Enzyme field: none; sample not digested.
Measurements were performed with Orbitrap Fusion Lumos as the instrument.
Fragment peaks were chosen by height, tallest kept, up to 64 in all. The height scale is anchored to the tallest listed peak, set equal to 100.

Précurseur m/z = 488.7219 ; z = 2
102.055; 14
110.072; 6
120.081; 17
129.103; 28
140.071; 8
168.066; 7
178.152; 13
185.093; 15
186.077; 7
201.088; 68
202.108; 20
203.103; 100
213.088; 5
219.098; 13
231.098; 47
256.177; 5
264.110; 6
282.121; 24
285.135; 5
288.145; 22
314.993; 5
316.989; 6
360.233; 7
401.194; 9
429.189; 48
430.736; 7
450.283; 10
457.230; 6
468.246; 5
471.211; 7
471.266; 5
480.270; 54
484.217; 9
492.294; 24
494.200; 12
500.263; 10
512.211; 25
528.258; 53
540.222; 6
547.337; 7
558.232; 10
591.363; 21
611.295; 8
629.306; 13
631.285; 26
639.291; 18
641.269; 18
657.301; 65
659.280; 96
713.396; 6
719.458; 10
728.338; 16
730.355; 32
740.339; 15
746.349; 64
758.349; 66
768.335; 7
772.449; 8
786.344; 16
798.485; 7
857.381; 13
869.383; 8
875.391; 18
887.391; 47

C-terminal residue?
Alanine [A].

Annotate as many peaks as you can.
y2 +EA: 219.098
y7: 746.349
y8 +E: 875.391
b2 +TE: 231.098
b5 +GSH: 512.211
b6 +F: 659.280
b7 +V: 758.349
b8 +E: 887.391
y2-H2O: 201.088
y7-H2O: 728.338
y8-H2O: 857.381
y8-H2O^2: 429.189
b2-H2O: 213.088
b5-H2O: 494.200
b6-H2O: 641.269
b7-H2O: 740.339
b8-H2O: 869.383
a2: 203.103
a5: 484.217
a6: 631.285
a7: 730.355
internal GSH-H2O: 264.110
internal GSH: 282.121
internal HF: 285.135
immonium E: 102.055
immonium H: 110.072
immonium F: 120.081

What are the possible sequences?
TEGSHFVEA - 99%